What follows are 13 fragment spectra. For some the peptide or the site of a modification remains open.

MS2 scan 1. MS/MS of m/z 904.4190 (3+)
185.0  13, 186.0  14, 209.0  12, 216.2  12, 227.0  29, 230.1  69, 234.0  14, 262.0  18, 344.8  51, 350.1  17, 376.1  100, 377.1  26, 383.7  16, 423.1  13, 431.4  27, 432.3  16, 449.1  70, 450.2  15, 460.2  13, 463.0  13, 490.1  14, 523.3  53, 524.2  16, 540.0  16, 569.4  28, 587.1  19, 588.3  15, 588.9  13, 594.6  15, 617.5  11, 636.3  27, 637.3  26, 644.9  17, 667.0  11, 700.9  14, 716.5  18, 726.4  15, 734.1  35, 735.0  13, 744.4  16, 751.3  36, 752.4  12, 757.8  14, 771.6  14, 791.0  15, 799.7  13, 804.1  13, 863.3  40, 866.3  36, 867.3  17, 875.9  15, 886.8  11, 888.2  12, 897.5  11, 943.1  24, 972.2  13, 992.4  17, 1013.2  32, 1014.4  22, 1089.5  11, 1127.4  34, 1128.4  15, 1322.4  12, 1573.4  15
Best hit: [TMT6plex]-GSGSS[Phospho]FEQSFNFNFDDLFK[TMT6plex]
Est. probability: 55%
Runners-up: [TMT6plex]-GSGS[Phospho]SFEQSFNFNFDDLFK[TMT6plex] 40%
Localization is not certain.
Identified fragments, assuming the first: 376.1 -> y1, 523.3 -> y2, 262.0 -> y2²⁺, 636.3 -> y3, 751.3 -> y4, 866.3 -> y5, 1127.4 -> y7, 875.9 -> y12²⁺, 587.1 -> b5-H3PO4, 734.1 -> b6-H3PO4, 863.3 -> b7-H3PO4, 943.1 -> b7-H2O, 490.1 -> a4, 377.1 -> y1 M+1, 524.2 -> y2 M+1, 735.0 -> b6-H3PO4 M+1, 752.4 -> y4 M+1, 867.3 -> y5 M+1, 1128.4 -> y7 M+1

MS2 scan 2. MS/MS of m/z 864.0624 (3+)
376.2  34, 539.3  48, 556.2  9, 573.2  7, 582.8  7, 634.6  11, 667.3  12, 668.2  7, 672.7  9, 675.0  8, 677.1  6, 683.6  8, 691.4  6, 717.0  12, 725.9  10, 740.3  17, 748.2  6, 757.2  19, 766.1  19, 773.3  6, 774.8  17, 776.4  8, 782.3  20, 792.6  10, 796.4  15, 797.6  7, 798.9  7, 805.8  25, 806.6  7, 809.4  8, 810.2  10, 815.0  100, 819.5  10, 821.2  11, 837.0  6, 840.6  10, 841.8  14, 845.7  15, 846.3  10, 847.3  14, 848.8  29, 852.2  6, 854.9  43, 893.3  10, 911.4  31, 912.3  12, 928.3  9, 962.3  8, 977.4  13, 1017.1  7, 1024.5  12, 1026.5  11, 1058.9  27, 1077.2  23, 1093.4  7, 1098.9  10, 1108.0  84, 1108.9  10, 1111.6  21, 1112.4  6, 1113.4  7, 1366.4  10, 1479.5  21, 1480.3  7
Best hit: [TMT6plex]-TGS[Phospho]NIS[Phospho]GASSDISLDEQYK[TMT6plex]
Est. probability: 50%
Runners-up: [TMT6plex]-T[Phospho]GSNIS[Phospho]GASSDISLDEQYK[TMT6plex] 20%; [TMT6plex]-TGS[Phospho]NISGAS[Phospho]SDISLDEQYK[TMT6plex] 10%; [TMT6plex]-T[Phospho]GSNISGAS[Phospho]SDISLDEQYK[TMT6plex] 5%
Localization is not certain.
Identified fragments, assuming the first: 376.2 -> y1, 539.3 -> y2, 667.3 -> y3, 796.4 -> y4, 911.4 -> y5, 1024.5 -> y6, 1111.6 -> y7, 556.2 -> y7²⁺, 757.2 -> y11²⁺, 792.6 -> y12²⁺, 821.2 -> y13²⁺, 782.3 -> b5, 1077.2 -> b8, 582.8 -> b9²⁺, 1366.4 -> b11, 683.6 -> b11²⁺, 1479.5 -> b12, 740.3 -> b12²⁺, 840.6 -> b14²⁺, 962.3 -> b16²⁺, 1026.5 -> b17²⁺, 1108.0 -> b18²⁺, 634.6 -> b11-H3PO4²⁺, 691.4 -> b12-H3PO4²⁺, 774.8 -> b13-H2O²⁺, 848.8 -> b15-H3PO4²⁺, 977.4 -> b17-H3PO4²⁺, 1058.9 -> b18-H3PO4²⁺, 1098.9 -> b18-H2O²⁺, 912.3 -> y5 M+1, 1480.3 -> b12 M+1

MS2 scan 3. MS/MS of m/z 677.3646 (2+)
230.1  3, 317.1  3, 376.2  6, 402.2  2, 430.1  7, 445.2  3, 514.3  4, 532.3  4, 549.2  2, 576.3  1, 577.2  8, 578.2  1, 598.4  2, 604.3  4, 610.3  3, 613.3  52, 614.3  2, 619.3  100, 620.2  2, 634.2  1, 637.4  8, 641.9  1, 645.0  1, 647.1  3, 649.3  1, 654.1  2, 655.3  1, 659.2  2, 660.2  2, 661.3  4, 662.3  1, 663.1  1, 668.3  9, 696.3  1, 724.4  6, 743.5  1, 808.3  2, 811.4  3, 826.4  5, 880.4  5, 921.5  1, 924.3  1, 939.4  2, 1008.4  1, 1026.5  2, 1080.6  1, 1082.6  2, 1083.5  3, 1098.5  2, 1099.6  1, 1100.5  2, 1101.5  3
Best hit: [TMT6plex]-SLFFSS[Phospho]K[TMT6plex]
Est. probability: 90%
Runners-up: [TMT6plex]-SLFFS[Phospho]SK[TMT6plex] 5%
Localization is not certain.
Elemental formula: C55[13C]8H99N10[15N]2O18P; Calculated mass: 1352.7147 Da
Identified fragments, assuming the first: 376.2 -> y1, 317.1 -> b1, 430.1 -> b2, 577.2 -> b3, 724.4 -> b4, 811.4 -> b5, 445.2 -> y2-H3PO4, 532.3 -> y3-H3PO4, 826.4 -> y5-H3PO4, 939.4 -> y6-H3PO4, 880.4 -> b6-H3PO4, 549.2 -> a3, 668.3 -> p-H2O²⁺, 578.2 -> b3 M+1

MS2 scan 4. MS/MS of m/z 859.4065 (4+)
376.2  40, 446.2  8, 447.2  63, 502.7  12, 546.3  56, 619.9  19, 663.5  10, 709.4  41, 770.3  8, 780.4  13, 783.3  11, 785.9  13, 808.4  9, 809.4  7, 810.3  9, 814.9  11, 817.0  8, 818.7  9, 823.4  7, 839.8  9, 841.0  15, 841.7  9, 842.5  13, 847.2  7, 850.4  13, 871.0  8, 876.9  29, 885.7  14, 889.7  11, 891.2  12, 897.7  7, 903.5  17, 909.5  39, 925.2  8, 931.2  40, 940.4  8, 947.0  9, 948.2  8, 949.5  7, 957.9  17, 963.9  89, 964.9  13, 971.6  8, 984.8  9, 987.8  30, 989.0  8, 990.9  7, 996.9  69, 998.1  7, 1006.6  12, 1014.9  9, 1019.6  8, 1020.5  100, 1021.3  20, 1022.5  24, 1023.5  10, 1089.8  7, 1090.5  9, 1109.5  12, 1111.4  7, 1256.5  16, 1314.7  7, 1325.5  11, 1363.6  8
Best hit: no confident match

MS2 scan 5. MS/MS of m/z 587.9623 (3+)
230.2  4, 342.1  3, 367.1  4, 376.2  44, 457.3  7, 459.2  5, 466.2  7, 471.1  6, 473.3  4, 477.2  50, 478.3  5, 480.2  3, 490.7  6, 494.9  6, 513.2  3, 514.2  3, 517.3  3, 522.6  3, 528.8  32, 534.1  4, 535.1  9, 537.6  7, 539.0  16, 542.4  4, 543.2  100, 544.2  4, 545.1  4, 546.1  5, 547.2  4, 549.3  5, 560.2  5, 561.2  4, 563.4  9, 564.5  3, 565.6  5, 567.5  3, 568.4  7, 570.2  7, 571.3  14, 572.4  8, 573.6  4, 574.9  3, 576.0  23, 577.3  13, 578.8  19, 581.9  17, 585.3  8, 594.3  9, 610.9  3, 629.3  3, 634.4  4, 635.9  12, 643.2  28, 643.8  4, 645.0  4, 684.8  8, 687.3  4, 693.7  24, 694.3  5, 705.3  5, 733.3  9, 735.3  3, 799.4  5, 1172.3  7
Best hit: [TMT6plex]-SLM[Oxidation]SS[Phospho]PEDLTK[TMT6plex]
Est. probability: 80%
Runners-up: [TMT6plex]-SLM[Oxidation]S[Phospho]SPEDLTK[TMT6plex] 15%
Localization is not certain.
Identified fragments, assuming the first: 376.2 -> y1, 477.2 -> y2, 705.3 -> y4, 466.2 -> y6²⁺, 577.3 -> b3, 528.8 -> b7²⁺, 1172.3 -> b8, 643.2 -> b9²⁺, 693.7 -> b10²⁺, 459.2 -> y2-H2O, 687.3 -> y4-H2O, 733.3 -> b5-H3PO4, 367.1 -> b5-H3PO4²⁺, 480.2 -> b7-H3PO4²⁺, 594.3 -> b9-H3PO4²⁺, 645.0 -> b10-H3PO4²⁺, 684.8 -> b10-H2O²⁺, 549.3 -> a3, 581.9 -> p-H2O³⁺, 478.3 -> y2 M+1

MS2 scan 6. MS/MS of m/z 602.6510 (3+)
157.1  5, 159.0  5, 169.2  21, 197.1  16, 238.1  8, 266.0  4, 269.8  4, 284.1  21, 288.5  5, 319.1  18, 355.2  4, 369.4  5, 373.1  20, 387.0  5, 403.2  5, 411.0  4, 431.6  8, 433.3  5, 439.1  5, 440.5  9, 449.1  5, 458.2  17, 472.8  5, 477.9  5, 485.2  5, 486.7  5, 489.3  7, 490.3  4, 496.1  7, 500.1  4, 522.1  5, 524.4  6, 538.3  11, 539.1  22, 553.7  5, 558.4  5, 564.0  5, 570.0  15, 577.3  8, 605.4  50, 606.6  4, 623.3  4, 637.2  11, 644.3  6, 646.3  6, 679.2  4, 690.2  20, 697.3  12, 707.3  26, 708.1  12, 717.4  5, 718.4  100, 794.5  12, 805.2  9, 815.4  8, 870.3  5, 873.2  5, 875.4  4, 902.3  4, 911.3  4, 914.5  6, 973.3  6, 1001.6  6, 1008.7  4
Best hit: [TMT6plex]-IDFIPVSPAPS[Phospho]PTR
Est. probability: 98%
Elemental formula: C77[13C]4H130N18[15N]O25P; Calculated mass: 1804.9327 Da
Identified fragments: 373.1 -> y3, 637.2 -> y5, 319.1 -> y5²⁺, 805.2 -> y7, 403.2 -> y7²⁺, 458.2 -> b2, 605.4 -> b3, 718.4 -> b4, 815.4 -> b5, 914.5 -> b6, 1001.6 -> b7, 522.1 -> y4-H2O, 539.1 -> y5-H3PO4, 690.2 -> y6-H2O, 707.3 -> y7-H3PO4, 973.3 -> y9-H2O, 577.3 -> a3, 570.0 -> p-H3PO4³⁺, 708.1 -> y7-H3PO4 M+1

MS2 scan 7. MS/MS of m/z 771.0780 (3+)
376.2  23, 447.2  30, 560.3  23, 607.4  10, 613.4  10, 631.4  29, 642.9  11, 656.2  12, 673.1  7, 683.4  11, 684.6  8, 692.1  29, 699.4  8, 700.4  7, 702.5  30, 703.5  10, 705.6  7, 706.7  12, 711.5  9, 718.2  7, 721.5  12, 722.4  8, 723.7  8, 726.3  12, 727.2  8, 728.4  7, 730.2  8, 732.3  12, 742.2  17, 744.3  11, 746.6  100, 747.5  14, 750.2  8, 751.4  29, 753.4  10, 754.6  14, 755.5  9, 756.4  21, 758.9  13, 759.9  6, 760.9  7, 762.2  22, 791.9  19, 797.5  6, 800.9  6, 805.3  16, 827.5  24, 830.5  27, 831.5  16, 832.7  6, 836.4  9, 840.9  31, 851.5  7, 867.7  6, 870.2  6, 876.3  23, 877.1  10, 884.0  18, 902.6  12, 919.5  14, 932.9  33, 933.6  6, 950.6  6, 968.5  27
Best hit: [TMT6plex]-YRS[Phospho]DIHTEAVQAALAK[TMT6plex]
Est. probability: 70%
Runners-up: [TMT6plex]-YRSDIHT[Phospho]EAVQAALAK[TMT6plex] 25%
Localization is not certain.
Identified fragments, assuming the first: 376.2 -> y1, 447.2 -> y2, 560.3 -> y3, 631.4 -> y4, 702.5 -> y5, 830.5 -> y6, 656.2 -> b8²⁺, 805.3 -> b11²⁺, 840.9 -> b12²⁺, 876.3 -> b13²⁺, 932.9 -> b14²⁺, 968.5 -> b15²⁺, 642.9 -> b9-H3PO4²⁺, 756.4 -> b11-H3PO4²⁺, 791.9 -> b12-H3PO4²⁺, 827.5 -> b13-H3PO4²⁺, 884.0 -> b14-H3PO4²⁺, 919.5 -> b15-H3PO4²⁺, 607.4 -> b8-H3PO4²⁺ or y10-NH3²⁺, 703.5 -> y5 M+1, 831.5 -> y6 M+1

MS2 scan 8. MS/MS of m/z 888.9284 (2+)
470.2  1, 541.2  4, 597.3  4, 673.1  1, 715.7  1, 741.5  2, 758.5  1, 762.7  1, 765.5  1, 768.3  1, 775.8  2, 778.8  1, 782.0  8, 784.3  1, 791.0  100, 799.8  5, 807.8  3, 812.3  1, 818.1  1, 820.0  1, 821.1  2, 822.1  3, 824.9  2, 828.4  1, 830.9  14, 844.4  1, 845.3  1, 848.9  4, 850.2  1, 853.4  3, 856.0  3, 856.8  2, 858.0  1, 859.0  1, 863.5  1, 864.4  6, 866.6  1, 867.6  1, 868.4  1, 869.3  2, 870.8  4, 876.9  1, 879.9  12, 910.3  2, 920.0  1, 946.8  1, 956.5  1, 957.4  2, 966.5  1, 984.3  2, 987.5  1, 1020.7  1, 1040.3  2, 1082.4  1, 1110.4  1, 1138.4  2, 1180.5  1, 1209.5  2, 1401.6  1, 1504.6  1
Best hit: none found

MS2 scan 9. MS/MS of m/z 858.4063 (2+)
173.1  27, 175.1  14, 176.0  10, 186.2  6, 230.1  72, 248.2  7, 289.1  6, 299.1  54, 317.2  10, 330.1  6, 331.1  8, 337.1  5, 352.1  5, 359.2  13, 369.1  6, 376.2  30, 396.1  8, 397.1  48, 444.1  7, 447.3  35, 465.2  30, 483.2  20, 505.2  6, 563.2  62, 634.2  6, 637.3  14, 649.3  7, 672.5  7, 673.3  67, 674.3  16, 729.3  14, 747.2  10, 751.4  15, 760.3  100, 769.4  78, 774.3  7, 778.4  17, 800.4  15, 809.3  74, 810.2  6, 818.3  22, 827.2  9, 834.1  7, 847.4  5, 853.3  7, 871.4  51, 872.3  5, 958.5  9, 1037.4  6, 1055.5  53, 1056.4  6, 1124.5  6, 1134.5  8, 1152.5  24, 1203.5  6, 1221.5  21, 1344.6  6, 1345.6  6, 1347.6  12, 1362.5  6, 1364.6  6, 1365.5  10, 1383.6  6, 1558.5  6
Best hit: [TMT6plex]-S[Phospho]PS[Phospho]PSPTPEAK[TMT6plex]
Est. probability: 99%
Elemental formula: C63[13C]8H118N14[15N]2O28P2; Calculated mass: 1714.7986 Da
Identified fragments: 376.2 -> y1, 447.3 -> y2, 673.3 -> y4, 774.3 -> y5, 871.4 -> y6, 958.5 -> y7, 1055.5 -> y8, 397.1 -> b1, 359.2 -> y1-NH3, 853.3 -> y6-H2O, 1037.4 -> y8-H2O, 1124.5 -> y9-H3PO4, 1221.5 -> y10-H3PO4, 396.1 -> b2-H3PO4, 563.2 -> b3-H3PO4, 747.2 -> b5-H3PO4, 827.2 -> b5-H2O, 369.1 -> a1, 809.3 -> p-H3PO4²⁺, 674.3 -> y4 M+1, 872.3 -> y6 M+1, 1056.4 -> y8 M+1

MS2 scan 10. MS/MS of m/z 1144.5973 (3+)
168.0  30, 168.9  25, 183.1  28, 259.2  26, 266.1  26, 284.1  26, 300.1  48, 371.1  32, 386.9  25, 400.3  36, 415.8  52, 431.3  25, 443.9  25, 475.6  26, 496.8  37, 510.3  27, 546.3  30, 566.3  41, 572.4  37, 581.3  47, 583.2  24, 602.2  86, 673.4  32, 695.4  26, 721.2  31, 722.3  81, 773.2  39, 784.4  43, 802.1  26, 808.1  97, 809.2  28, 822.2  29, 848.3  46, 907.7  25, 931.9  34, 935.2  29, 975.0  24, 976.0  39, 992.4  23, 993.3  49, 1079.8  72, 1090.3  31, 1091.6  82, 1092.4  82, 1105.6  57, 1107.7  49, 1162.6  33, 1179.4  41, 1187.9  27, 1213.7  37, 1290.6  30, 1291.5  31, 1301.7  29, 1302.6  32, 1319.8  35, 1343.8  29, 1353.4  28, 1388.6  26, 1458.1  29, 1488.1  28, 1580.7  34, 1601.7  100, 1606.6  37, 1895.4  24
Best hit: [TMT6plex]-GLTTVFSGIGQPAFQPDSPLPSVSPALS[Phospho]PVR
Est. probability: 95%
Elemental formula: C150[13C]4H245N37[15N]O48P; Calculated mass: 3430.7741 Da
Identified fragments: 371.1 -> y3, 722.3 -> y6, 1092.4 -> y10, 1302.6 -> y12, 1601.7 -> y15, 400.3 -> b2, 602.2 -> b4, 848.3 -> b6, 992.4 -> b8, 1105.6 -> b9, 1162.6 -> b10, 1290.6 -> b11, 721.2 -> y7-H3PO4, 1091.6 -> y11-H3PO4, 1301.7 -> y13-H3PO4, 1388.6 -> y14-H3PO4, 259.2 -> a1, 1291.5 -> b11 M+1

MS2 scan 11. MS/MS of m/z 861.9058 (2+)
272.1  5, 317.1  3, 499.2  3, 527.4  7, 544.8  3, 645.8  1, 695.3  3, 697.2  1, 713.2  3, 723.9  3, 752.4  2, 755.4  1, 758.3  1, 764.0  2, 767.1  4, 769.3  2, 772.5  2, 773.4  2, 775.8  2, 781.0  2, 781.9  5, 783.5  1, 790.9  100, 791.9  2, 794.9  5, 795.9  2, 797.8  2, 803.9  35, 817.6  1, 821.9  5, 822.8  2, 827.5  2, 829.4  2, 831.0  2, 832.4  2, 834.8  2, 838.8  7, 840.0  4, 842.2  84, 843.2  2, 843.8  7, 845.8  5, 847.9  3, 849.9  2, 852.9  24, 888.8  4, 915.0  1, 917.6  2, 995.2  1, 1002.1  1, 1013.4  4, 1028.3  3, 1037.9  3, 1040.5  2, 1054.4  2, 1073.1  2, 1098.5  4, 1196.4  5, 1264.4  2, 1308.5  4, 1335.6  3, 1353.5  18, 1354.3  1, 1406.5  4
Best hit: not identified

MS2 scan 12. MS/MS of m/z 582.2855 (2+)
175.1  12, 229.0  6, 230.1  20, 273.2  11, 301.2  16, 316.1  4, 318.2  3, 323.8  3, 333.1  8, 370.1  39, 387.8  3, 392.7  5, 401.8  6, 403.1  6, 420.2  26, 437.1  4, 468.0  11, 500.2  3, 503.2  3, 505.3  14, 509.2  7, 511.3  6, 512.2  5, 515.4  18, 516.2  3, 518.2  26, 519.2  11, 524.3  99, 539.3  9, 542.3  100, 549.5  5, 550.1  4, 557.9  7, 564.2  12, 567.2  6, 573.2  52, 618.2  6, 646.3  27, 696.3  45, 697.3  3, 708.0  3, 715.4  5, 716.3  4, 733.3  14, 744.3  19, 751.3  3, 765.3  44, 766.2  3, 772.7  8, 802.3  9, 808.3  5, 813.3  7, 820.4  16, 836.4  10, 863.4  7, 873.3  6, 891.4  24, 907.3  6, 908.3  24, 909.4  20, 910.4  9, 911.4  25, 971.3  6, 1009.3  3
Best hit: [TMT6plex]-AS[Phospho]YISSAR
Est. probability: 99%
Elemental formula: C44[13C]4H80N12[15N]O18P; Calculated mass: 1162.5586 Da
Identified fragments: 175.1 -> y1, 333.1 -> y3, 420.2 -> y4, 696.3 -> y6, 863.4 -> y7, 301.2 -> b1, 468.0 -> b2, 744.3 -> b4, 229.0 -> y2-NH3, 316.1 -> y3-NH3, 403.1 -> y4-NH3, 765.3 -> y7-H3PO4, 370.1 -> b2-H3PO4, 646.3 -> b4-H3PO4, 733.3 -> b5-H3PO4, 813.3 -> b5-H2O, 820.4 -> b6-H3PO4, 891.4 -> b7-H3PO4, 971.3 -> b7-H2O, 273.2 -> a1, 573.2 -> p-H2O²⁺, 697.3 -> y6 M+1, 766.2 -> y7-H3PO4 M+1

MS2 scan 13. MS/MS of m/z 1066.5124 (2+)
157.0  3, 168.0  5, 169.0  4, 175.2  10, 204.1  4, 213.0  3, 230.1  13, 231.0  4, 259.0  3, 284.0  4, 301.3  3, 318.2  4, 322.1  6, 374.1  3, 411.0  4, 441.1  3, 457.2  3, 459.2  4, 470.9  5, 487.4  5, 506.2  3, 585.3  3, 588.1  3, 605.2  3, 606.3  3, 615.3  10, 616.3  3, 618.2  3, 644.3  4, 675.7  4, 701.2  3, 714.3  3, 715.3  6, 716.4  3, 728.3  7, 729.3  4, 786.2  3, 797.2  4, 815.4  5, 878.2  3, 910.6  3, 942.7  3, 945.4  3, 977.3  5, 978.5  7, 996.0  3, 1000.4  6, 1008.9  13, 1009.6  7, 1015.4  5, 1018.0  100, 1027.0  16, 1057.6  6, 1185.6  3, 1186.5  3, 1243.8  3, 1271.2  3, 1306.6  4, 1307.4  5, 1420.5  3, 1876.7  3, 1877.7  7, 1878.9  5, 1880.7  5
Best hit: [TMT6plex]-SGLQLSLEQGTGENS[Phospho]FR
Est. probability: 65%
Runners-up: [TMT6plex]-SGLQLSLEQGT[Phospho]GENSFR 35%
Localization is not certain.
Identified fragments, assuming the first: 175.2 -> y1, 322.1 -> y2, 374.1 -> b2, 487.4 -> b3, 615.3 -> b4, 728.3 -> b5, 815.4 -> b6, 1185.6 -> b9, 157.0 -> y1-H2O, 585.3 -> y4-H2O, 714.3 -> y5-H2O, 715.3 -> y5-NH3, 977.3 -> y9-H3PO4, 1186.5 -> y10-H2O, 1306.6 -> y12-H3PO4, 910.6 -> b7-H2O, 459.2 -> a3, 1018.0 -> p-H3PO4²⁺, 616.3 -> b4 M+1, 716.4 -> y5-NH3 M+1, 729.3 -> b5 M+1

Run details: The sample comes from Homo sapiens. The study asks how the liver proteome and phosphoproteome change when chronic hepatitis C is treated with direct-acting antivirals. Paired liver biopsies from 8 patients, taken before and immediately after treatment, were TMT-labelled and analysed for global proteins and phosphopeptides. Data acquired on Orbitrap Fusion. Expect fragment mass errors of up to 0.5 m/z.